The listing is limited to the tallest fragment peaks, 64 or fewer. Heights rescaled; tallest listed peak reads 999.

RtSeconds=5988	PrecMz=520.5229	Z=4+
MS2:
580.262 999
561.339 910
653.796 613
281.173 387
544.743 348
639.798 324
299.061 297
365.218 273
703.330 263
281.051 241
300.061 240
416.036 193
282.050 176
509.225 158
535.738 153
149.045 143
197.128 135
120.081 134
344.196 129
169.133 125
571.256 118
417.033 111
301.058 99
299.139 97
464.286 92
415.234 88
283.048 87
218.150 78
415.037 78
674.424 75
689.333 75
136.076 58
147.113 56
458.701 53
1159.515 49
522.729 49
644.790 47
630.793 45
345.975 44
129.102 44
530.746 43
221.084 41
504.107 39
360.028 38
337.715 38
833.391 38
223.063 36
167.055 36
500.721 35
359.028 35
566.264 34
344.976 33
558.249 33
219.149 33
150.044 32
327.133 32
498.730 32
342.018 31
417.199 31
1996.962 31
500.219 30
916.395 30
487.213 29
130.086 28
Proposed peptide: YYSHEVHTAAFVLPVFAK [firm]
Elemental formula: C101H143N23O25; Monoisotopic mass: 2078.0625 Da; Precursor mass error: -0.0 ppm; Bond coverage: 12 of 17; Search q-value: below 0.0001; Protein match: spermidine synthase (CHLRE_12g558450v5, A8JGX0); Protein positions: 291-308; Measured neutral mass: 2078.062 Da; Stretches of unproven order: S3-H7
Identified fragments: 120.081 [immonium F], 129.102 [y1-H2O], 130.086 [y1-NH3], 136.076 [immonium Y], 147.113 [y1], 169.133 [PV-CO internal], 197.128 [PV internal], 218.150 [y2], 281.173 [y5 2+], 299.139 [a2], 327.133 [b2], 337.715 [y6 2+], 344.196 [PVF internal], 365.218 [y3], 415.234 [PVFA internal], 458.701 [b7 2+], 464.286 [y4], 500.219 [b8-H2O 2+], 500.721 [b8-H2O 2+ iso1], 509.225 [b8 2+], 535.738 [b9-H2O 2+], 544.743 [b9 2+], 561.339 [y5], 571.256 [b10-H2O 2+], 580.262 [b10 2+], 644.790 [b11-H2O 2+], 653.796 [b11 2+], 674.424 [y6], 703.330 [b12 2+], 916.395 [b7], 1159.515 [b10]

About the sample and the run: Sample: Chlamydomonas reinhardtii. Experimental condition: material: soluble secretome of mating gametes; extract: SDS-PAGE gel slice, tryptic digest. Enzymatic digestion was performed using trypsin. Data acquired on Orbitrap Fusion.